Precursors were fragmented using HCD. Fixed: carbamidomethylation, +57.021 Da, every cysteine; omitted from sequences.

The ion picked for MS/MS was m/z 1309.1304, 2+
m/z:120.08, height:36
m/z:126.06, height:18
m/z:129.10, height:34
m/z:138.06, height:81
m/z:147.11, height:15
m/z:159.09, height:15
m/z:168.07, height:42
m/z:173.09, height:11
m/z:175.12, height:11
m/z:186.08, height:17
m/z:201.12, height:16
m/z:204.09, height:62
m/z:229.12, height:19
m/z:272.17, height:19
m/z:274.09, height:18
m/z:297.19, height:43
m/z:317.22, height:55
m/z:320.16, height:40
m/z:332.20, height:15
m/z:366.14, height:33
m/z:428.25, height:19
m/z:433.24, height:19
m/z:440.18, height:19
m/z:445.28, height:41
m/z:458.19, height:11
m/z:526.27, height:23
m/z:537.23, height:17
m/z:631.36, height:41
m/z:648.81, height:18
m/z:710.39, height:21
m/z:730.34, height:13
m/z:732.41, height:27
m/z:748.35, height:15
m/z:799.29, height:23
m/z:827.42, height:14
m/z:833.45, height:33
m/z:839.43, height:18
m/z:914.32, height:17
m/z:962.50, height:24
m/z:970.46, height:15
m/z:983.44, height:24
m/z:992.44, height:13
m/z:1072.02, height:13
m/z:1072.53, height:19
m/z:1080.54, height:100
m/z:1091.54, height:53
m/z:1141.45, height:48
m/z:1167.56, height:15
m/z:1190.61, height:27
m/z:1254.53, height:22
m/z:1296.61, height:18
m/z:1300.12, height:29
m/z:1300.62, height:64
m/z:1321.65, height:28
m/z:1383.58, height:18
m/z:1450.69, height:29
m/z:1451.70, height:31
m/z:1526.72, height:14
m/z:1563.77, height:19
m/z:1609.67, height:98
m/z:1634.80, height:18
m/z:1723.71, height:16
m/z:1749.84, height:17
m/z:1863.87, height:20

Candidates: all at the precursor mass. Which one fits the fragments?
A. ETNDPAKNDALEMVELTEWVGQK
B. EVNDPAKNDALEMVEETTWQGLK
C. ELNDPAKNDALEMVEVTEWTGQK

The answer is B. Ion matches (b and y): 2 for A, 23 for B and 4 for C.

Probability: 0.99
Assignments: 1080.54: y19^2+ | 1300.62: prec-NH3^2+ | 317.22: y3 | 1091.54: y9 | 297.19: int(PAK) | 445.28: y4 | 631.36: y5 | 129.10: y1-H2O | 833.45: y7 | 1451.70: y12 isotope | 1450.69: y12 | 1300.12: prec-H2O^2+ | 1321.65: y11 | 1190.61: y10 | 732.41: y6 | 983.44: b9 | 962.50: y8 | 526.27: int(PAKND) | 1863.87: y16 | 1072.53: y19-NH3^2+ isotope | 1563.77: y13 | 428.25: y4-NH3 | 229.12: b2 | 440.18: b4-H2O | 648.81: b12^2+ | 1296.61: b12 | 1634.80: y14 | 537.23: b5-H2O | 1749.84: y15 | 201.12: a2 | 147.11: y1 | 1167.56: b11 | 159.09: imm(W) | 1526.72: b14 | 1072.02: y19-NH3^2+ | 458.19: b4